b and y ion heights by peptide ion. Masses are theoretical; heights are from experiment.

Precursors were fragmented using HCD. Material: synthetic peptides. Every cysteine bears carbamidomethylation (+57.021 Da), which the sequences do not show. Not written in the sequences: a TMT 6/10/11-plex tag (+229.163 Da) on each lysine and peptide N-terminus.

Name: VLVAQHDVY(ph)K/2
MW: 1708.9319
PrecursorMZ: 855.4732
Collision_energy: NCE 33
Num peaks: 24
329.2386 899 b1
376.2757 340 y1
442.3227 939 b2
485.7335 80 y5++
496.7899 60 b7++
541.3911 999 b3
546.3242 40 b8++
585.2813 100 y7++
612.4282 709 b4
619.3054 380 y2
634.8156 100 y8++
667.8390 50 b9++
691.3575 320 y9++
718.3738 729 y3
740.4868 669 b5
833.4008 549 y4
877.5457 240 b6
970.4597 619 y5
992.5726 490 b7
1091.6411 160 b8
1098.5182 50 y6
1169.5553 579 y7
1268.6238 240 y8
1381.7079 240 y9

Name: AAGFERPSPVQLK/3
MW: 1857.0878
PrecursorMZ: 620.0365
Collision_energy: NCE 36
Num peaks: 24
301.2073 490 b1
309.2128 70 y3++
372.2444 220 b2
376.2757 939 y1
407.2734 300 y5++
429.2659 260 b3
431.2426 999 b6++
489.3598 629 y2
499.3158 90 y7++
523.2850 200 b8++
576.3343 549 b4
577.3664 539 y8++
617.4184 849 y3
621.3456 100 b10++
685.3749 549 b11++
705.3769 490 b5
715.4219 70 y10++
716.4868 110 y4
741.9169 220 b12++
743.9326 290 y11++
779.4512 799 y12++
813.5396 719 y5
900.5716 100 y6
997.6243 889 y7

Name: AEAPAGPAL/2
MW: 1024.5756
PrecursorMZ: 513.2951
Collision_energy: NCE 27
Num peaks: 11
132.1019 30 y1
203.1390 20 y2
300.1918 250 y3
357.2133 120 y4
430.2499 30 b2
501.2870 150 b3
525.3031 30 y6
598.3398 10 b4
669.3769 250 b5
726.3984 999 b6
894.4882 90 b8

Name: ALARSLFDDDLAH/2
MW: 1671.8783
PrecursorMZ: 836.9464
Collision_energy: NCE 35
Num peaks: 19
156.0768 999 y1
227.1139 280 y2
301.2073 170 b1
340.1979 60 y3
414.2914 70 b2
455.2249 40 y4
485.3285 50 b3
552.3242 150 b8++
570.2518 70 y5
609.8376 250 b9++
667.3511 879 b10++
723.8931 180 b11++
728.4617 60 b5
759.4117 190 b12++
1103.6411 150 b8
1218.6680 100 b9
1333.6949 300 b10
1446.7791 90 b11
1517.8162 160 b12

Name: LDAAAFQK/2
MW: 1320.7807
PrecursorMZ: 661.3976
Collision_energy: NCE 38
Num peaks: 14
343.2543 330 b1
376.2757 460 y1
458.2812 999 b2
504.3343 300 y2
529.3184 360 b3
600.3555 470 b4
651.4027 280 y3
671.3926 440 b5
722.4398 190 y4
793.4769 110 y5
818.4610 160 b6
864.5141 200 y6
946.5195 70 b7
979.5410 130 y7